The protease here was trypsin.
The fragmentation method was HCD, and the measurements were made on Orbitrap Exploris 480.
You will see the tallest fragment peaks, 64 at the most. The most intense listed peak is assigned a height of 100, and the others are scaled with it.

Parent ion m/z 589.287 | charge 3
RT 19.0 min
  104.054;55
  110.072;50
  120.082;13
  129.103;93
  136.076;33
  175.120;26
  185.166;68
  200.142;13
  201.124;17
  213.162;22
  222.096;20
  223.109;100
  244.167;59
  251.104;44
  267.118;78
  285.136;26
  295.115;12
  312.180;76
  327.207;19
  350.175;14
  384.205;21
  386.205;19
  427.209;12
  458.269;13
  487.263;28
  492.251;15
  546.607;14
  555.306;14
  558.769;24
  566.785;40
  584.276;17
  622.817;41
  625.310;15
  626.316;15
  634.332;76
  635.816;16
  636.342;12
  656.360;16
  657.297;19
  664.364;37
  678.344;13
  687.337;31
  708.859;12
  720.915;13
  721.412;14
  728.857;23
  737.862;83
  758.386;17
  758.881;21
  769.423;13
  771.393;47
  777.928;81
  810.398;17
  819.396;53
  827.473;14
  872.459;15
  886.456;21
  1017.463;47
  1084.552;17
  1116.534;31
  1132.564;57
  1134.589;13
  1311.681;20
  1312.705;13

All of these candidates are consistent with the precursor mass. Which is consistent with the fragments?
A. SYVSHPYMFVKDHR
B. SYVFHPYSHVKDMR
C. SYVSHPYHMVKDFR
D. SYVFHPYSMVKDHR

D, peptide SYVFHPYSMVKDHR.

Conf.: fairly high, 90%
Annotated peaks: 104.054 is Imm-M; 110.072 is Imm-H; 120.082 is Imm-F; 136.076 is Imm-Y; 175.120 is y1; 223.109 is a2; 251.104 is b2; 312.180 is y2; 350.175 is b3; 384.205 is y6-H2O 2+; 427.209 is y3; 555.306 is y4; 566.785 is y9 2+; 626.316 is y10-H2O 2+; 708.859 is y11 2+; 758.386 is y12 2+; 758.881 is y12 2+ iso1; 872.459 is y7; 1132.564 is y9
Likely interfering peptide: MYTEKVMDHFTNPR/3 at m/z 590.28, with 295.115 is b2; 487.263 is y4; 634.332 is y5; 771.393 is y6; 1017.463 is y8; 1116.534 is y9